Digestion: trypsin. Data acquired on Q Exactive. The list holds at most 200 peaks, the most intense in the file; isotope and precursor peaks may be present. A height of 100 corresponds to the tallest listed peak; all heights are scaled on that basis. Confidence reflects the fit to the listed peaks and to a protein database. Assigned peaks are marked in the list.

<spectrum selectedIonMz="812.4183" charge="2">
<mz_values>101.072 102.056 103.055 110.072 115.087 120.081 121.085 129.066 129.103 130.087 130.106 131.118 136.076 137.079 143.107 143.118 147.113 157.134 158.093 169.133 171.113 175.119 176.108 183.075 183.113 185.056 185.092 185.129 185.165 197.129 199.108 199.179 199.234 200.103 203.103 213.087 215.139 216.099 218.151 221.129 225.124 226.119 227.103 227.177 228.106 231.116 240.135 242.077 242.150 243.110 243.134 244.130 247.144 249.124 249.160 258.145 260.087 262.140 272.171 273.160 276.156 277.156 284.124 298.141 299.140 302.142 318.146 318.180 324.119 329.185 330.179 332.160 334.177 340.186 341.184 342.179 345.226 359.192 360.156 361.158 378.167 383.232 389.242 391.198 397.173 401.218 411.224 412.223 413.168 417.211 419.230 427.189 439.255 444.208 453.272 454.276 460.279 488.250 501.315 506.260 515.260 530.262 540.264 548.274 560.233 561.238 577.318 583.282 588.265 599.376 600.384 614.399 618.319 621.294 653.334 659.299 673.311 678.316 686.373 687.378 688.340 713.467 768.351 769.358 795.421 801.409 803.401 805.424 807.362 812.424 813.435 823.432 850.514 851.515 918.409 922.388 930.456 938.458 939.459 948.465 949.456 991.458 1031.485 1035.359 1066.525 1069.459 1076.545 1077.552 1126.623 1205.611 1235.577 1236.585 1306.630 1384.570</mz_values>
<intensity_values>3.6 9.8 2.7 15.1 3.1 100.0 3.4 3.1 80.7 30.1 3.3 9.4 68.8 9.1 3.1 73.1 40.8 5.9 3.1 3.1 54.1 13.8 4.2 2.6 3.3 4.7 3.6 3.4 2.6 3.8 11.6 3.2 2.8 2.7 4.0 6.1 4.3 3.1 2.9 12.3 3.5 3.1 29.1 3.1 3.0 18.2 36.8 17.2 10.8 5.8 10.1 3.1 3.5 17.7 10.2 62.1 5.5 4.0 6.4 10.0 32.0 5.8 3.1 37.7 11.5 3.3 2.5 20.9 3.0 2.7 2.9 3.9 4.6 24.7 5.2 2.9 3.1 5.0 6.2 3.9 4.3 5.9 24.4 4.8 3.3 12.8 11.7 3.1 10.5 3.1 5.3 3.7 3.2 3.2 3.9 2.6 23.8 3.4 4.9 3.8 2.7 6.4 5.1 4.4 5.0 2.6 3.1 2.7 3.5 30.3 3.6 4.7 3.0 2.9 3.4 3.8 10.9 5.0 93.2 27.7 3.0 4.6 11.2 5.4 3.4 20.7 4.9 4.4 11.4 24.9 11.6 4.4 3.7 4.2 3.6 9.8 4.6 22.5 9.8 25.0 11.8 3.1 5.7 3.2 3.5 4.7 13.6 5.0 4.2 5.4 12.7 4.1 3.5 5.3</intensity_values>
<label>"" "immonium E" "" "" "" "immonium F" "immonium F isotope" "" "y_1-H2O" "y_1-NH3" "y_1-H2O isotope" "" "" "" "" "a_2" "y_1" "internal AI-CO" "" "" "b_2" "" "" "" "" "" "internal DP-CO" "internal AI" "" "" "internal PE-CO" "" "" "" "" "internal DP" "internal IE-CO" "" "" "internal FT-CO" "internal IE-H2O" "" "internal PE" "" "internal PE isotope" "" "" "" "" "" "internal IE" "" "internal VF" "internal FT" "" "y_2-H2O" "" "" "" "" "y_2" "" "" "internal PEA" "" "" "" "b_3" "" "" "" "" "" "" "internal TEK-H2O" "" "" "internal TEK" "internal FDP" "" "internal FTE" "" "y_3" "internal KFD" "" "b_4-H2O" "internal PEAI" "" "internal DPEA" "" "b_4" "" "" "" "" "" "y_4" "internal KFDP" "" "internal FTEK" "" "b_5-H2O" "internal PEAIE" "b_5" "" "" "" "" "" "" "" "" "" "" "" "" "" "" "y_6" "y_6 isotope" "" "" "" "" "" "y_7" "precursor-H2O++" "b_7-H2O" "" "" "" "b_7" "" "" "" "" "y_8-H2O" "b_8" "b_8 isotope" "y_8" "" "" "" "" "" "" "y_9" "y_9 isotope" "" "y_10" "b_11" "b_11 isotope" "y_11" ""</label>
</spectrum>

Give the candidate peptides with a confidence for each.
- AVFTEKFDPEAIEK (prob. 99%)

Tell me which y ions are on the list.
y1, y2, y3, y4, y6, y7, y8, y9, y10 and y11.